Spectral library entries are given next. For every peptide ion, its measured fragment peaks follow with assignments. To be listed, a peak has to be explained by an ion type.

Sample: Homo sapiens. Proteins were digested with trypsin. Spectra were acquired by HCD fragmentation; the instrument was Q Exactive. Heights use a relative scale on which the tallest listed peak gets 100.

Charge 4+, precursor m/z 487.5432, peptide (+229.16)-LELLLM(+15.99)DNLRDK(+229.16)
230.170 | 33.6 whole tag
315.259 | 6.5 a1
343.254 | 24.0 b1
376.275 | 10.5 y1
380.747 | 4.4 y4(2+)
429.255 | 6.4 y5-NH3(2+)
437.769 | 26.6 y5(2+)
444.302 | 13.4 a2
472.297 | 100.0 b2
491.303 | 9.5 y2
495.282 | 14.9 y6(2+)
557.386 | 14.8 a3
585.381 | 51.7 b3
630.378 | 4.6 y3-NH3
670.468 | 1.9 a4
698.464 | 12.1 b4
720.412 | 1.8 b10-NH3(2+)
Confidence in the match: 0.90

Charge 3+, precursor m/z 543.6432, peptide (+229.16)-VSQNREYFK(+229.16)
120.081 | 12.3 immonium F
136.076 | 31.5 immonium Y
230.170 | 100.0 whole tag
301.243 | 11.9 a1
329.238 | 20.2 b1
376.275 | 57.2 y1
399.230 | 9.3 b5-NH3(2+)
407.740 | 8.6 b5(2+)
416.270 | 7.5 b2
523.344 | 26.0 y2
650.846 | 8.7 y8(2+)
658.371 | 6.8 b4
686.407 | 14.2 y3
797.442 | 3.6 b5-NH3
815.448 | 8.0 y4
926.489 | 3.7 b6-NH3
Confidence in the match: 0.99

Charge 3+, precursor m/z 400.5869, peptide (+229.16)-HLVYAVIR
136.076 | 32.1 immonium Y
143.118 | 4.3 AV-CO internal
158.093 | 8.9 y1-NH3
171.113 | 3.9 AV internal
175.119 | 31.7 y1
184.118 | 6.5 b1(2+)
185.165 | 7.3 LV-CO internal
207.113 | 4.9 YA-CO internal
213.160 | 3.3 LV internal
230.170 | 44.7 whole tag
235.108 | 17.5 YA internal
235.143 | 1.5 VY-CO internal
240.660 | 3.1 b2(2+)
263.138 | 1.2 VY internal
271.177 | 14.2 y2-NH3
288.203 | 9.2 y2
334.176 | 11.8 VYA internal
339.235 | 19.9 a1
367.229 | 100.0 b1
370.245 | 3.5 y3-NH3
387.272 | 13.4 y3
452.320 | 9.2 a2
458.309 | 32.2 y4
480.314 | 48.3 b2
579.382 | 10.2 b3
621.373 | 40.1 y5
720.441 | 4.6 y6
Confidence in the match: 0.99

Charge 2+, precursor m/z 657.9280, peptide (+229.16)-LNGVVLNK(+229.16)
230.170 | 100.0 whole tag
271.139 | 3.1 NGV internal
315.259 | 16.8 a1
343.254 | 20.4 b1
376.275 | 29.0 y1
457.297 | 9.2 b2
490.318 | 12.6 y2
514.318 | 12.4 b3
585.392 | 11.4 y3-H2O
603.403 | 13.8 y3
613.386 | 22.5 b4
649.416 | 8.8 precursor-NH3(2+)
702.470 | 13.4 y4
712.454 | 18.4 b5
801.533 | 2.0 y5
825.538 | 9.6 b6
858.558 | 6.7 y6
939.580 | 3.4 b7
955.572 | 3.1 y7-NH3
972.603 | 12.4 y7
Confidence in the match: 0.99

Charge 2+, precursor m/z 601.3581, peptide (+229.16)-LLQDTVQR
158.092 | 3.7 y1-NH3
175.119 | 40.0 y1
228.134 | 2.6 VQ internal
230.170 | 100.0 whole tag
242.150 | 3.8 LQ internal
286.150 | 18.5 y2-NH3
303.178 | 4.7 y2
315.259 | 25.6 a1
343.254 | 43.1 b1
357.175 | 2.1 LQD internal
385.221 | 2.7 y3-NH3
402.246 | 2.3 y3
428.342 | 2.6 a2
456.338 | 26.5 b2
503.293 | 75.3 y4
556.404 | 2.6 a3
584.397 | 21.8 b3
592.354 | 2.5 precursor-H2O(2+)
592.846 | 2.7 precursor-NH3(2+)
618.317 | 7.4 y5
699.424 | 69.7 b4
746.380 | 15.2 y6
772.473 | 2.6 a5
782.457 | 10.0 b5-H2O
800.473 | 29.2 b5
859.461 | 27.9 y7
899.542 | 16.9 b6
Confidence in the match: 0.99

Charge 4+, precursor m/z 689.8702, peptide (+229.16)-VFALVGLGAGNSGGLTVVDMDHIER
120.081 | 5.6 immonium F
143.118 | 9.6 GL-CO internal
171.113 | 13.0 GL internal
172.072 | 2.0 GN internal
173.128 | 6.0 TV-CO internal
175.119 | 14.3 y1
186.087 | 4.0 GAG internal
201.123 | 3.7 TV internal
202.082 | 6.4 NS internal
228.134 | 8.2 GLG internal
230.170 | 23.9 whole tag
253.093 | 2.2 DH internal
259.104 | 2.1 GNS internal
301.244 | 8.2 a1
304.162 | 9.3 y2
329.239 | 17.3 b1
384.133 | 3.7 MDH internal
417.245 | 7.3 y3
476.307 | 19.5 b2
499.161 | 2.0 DMDH internal
519.349 | 7.4 a3
537.279 | 4.4 y4-NH3
547.344 | 86.1 b3
554.305 | 48.0 y4
632.433 | 9.7 a4
660.428 | 100.0 b4
669.331 | 8.8 y5
759.497 | 27.9 b5
800.372 | 24.6 y6
816.518 | 74.5 b6
915.397 | 28.2 y7
929.604 | 3.3 b7
986.623 | 2.1 b8
997.445 | 2.1 y8-NH3
1014.466 | 37.2 y8
1113.536 | 20.5 y9
1214.583 | 28.3 y10
1327.664 | 2.1 y11
1384.690 | 5.6 y12
1441.717 | 5.3 y13
1528.743 | 3.7 y14
Confidence in the match: 0.99